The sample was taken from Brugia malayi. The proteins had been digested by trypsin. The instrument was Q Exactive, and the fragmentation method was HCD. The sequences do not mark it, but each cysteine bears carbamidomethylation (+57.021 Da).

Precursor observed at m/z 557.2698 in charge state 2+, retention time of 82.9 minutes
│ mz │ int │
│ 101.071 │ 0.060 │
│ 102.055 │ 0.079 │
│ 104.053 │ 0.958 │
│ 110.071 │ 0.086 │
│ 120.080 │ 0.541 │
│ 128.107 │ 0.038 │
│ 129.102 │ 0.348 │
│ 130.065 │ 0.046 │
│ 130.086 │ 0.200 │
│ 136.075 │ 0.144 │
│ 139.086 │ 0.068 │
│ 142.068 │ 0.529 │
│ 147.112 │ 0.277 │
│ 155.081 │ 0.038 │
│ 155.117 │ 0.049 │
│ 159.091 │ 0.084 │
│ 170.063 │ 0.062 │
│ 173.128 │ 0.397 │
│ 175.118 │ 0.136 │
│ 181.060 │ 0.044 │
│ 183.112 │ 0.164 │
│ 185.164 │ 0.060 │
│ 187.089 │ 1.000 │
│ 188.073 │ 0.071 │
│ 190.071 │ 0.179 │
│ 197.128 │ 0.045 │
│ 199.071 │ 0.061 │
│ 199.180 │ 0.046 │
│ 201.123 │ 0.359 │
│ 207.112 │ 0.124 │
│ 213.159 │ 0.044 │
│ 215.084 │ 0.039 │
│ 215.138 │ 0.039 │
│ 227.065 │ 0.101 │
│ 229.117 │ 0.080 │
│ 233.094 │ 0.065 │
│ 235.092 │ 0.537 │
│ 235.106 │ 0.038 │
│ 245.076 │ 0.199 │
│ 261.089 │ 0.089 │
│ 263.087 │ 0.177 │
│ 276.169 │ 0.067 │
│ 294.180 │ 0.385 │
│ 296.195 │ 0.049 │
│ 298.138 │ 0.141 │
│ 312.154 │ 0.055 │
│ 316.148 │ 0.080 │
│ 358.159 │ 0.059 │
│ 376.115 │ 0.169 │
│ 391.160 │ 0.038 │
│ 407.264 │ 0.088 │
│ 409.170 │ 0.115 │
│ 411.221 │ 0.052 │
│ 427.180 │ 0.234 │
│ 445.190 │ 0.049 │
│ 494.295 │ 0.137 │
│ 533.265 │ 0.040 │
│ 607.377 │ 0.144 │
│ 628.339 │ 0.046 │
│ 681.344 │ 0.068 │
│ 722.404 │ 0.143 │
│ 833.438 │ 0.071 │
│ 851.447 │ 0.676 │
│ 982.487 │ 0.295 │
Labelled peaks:
y1	147.112
y2	294.180
y3	407.264
y4	494.295
y5	607.377
y6	722.404
y7	851.447
y8	982.487
b2	263.087
y1-18	129.102
y1-17	130.086
y2-18	276.169
y7-18	833.438
b2-18	245.076
a2	235.092
int(LS-28)	173.128
int(LS-18)	183.112
int(LS)	201.123
int(DL)	229.117
int(ME-28)	233.094
int(ME)	261.089
int(DLS-18)	298.138
int(DLS)	316.148
int(EDL)	358.159
int(MED)	376.115
int(EDLS)	445.190
imm E	102.055
imm M	104.053
imm F	120.080
Candidate: MMEDLSIFK (99%)
Elemental formula: C49H80N10O15S2 | Monoisotopic mass: 1112.5246 Da | Mass error: +0.4 ppm | Intensity explained: 64% | Bond coverage: 8 of 8 | Order not shown by the fragments: none